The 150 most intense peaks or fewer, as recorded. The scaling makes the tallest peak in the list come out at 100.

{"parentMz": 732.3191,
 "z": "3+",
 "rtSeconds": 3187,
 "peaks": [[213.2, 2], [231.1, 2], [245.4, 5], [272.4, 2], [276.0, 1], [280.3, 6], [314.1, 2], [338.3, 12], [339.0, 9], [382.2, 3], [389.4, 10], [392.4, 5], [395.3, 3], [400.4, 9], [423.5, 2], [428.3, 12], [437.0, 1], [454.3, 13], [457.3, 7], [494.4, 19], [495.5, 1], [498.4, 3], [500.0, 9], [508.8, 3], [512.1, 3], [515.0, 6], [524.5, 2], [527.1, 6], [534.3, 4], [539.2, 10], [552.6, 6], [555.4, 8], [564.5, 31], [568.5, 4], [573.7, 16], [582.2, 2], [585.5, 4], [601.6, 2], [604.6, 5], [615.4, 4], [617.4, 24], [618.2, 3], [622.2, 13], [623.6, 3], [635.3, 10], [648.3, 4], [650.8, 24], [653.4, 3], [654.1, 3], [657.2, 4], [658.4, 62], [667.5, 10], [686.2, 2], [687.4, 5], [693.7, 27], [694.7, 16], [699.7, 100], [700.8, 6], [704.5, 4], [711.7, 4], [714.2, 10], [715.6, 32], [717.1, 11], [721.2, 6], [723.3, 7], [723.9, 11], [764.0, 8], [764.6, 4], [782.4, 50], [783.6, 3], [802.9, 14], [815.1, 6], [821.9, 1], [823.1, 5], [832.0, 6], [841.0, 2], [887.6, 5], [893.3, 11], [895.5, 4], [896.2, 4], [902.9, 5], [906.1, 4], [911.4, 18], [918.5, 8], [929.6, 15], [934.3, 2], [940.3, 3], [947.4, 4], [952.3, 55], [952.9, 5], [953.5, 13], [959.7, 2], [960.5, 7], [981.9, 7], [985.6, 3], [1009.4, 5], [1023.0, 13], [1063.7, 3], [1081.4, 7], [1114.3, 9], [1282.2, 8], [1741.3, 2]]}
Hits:
#1 LGS[+79.9663]PRGS[+79.9663]GLEEGLDDYLTR, probability 0.99
Source protein: Centrosomal protein of 120 kDa (Cep120, Q7TSG1); Residues: 932-950; Protein's organism: Mus musculus; Stretches of unproven order: L1-S3, P4-R5, G8-E10, D15-Y16, T18-R19
Peak assignments:
b3 338.3
y3 389.4
b10-H3PO4^2+ 508.8
y4-H2O 534.3
b11-H3PO4^2+ 573.7
b12-H3PO4^2+ 601.6
b11^2+ 622.2
b6 648.3
b12^2+ 650.8
b13-H3PO4^2+ 658.4
y5 667.5
prec-H3PO4^3+ 699.7
b14-H3PO4^2+ 715.6
b7-H3PO4 717.1
y6 782.4
y14^2+ 802.9
b7 815.1
y15-H3PO4^2+ 832.0
y7 895.5
b17-H3PO4^2+ 911.4
y16^2+ 929.6
y8 952.3
b17^2+ 960.5
y9 1081.4
b10 1114.3

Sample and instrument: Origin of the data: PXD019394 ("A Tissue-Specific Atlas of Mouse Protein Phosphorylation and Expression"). Species of origin: Mus musculus. The sample: run type: fraction series; material: testis; extract: phosphopeptides, SCX-IMAC enrichment; fraction: 4. The proteins had been digested by trypsin. Spectra from LTQ Orbitrap, fragmentation method CID. The fragment scans are low resolution (about ±0.5 m/z).